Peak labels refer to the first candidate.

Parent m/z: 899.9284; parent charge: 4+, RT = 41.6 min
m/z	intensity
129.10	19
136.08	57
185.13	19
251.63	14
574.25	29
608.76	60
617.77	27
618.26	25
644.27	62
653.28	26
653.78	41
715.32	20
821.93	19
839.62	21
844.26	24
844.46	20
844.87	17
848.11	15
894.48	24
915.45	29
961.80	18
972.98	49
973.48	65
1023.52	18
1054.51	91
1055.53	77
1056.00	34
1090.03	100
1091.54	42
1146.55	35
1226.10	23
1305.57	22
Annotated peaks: 972.98: y19++ | 1054.51: y20++ | 1090.03: y21++ | 715.32: b6 | 574.25: b10++ | 617.77: b11++ | 1305.57: b12 | 653.28: b12++ | 129.10: y1-H2O | 608.76: b11-H2O++ | 644.27: b12-H2O++ | 185.13: int(AL) | 136.08: Imm-Y | 973.48: y19++ isotope
Call: AQYHQSPGDYSALAYDGMNLMAHALKQAGSTDGK
Conf.: uncertain
Measured neutral mass: 3595.684 Da

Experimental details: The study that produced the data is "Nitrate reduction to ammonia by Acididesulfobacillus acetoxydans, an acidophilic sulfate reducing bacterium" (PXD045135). Taxon: Acididesulfobacillus acetoxydans. Sample conditions: strain: DSM 29876; material: cells; medium: anoxic basal medium with glycerol and yeast extract; time: mid-exponential phase; treatment: nitrate as electron acceptor (20 mM nitrate). Protease for the digest: trypsin. Peptides were fragmented with HCD and the spectra were recorded on Orbitrap Exploris 480.